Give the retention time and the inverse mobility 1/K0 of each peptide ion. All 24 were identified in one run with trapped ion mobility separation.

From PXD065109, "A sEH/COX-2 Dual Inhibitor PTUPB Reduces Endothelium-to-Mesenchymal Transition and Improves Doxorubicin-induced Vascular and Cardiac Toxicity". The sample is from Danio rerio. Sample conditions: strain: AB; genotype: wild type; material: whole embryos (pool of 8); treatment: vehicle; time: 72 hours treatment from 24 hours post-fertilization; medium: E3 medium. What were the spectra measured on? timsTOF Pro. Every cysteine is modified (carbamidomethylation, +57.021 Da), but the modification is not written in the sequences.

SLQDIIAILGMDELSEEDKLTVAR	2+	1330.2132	69.0	1.466
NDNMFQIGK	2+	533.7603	63.7	0.824
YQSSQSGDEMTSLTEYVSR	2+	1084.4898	61.5	1.165
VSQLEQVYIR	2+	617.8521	63.8	0.896
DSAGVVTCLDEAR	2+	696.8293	52.5	0.945
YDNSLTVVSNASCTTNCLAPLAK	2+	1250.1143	63.8	1.289
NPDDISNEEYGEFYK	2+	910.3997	54.4	1.061
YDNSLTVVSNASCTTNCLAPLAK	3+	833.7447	63.8	1.015
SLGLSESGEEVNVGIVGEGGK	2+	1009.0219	62.9	1.120
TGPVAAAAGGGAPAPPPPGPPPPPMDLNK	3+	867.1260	59.0	0.968
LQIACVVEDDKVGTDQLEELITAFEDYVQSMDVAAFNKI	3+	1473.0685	69.9	1.187
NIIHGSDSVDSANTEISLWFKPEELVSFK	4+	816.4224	69.1	0.992
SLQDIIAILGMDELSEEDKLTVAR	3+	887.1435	69.0	0.981
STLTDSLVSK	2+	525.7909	57.1	0.824
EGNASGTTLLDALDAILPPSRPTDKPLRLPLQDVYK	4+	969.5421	70.0	0.966
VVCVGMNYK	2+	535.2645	55.9	0.832
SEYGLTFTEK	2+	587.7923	62.8	0.882
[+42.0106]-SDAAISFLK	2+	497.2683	56.7	0.829
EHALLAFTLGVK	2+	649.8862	68.8	0.931
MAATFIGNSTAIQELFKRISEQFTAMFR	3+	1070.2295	70.1	1.212
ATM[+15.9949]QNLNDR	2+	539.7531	16.5	0.803
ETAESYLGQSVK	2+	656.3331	52.9	0.910
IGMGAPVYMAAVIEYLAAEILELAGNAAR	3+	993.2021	70.7	1.177
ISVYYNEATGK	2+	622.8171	53.1	0.889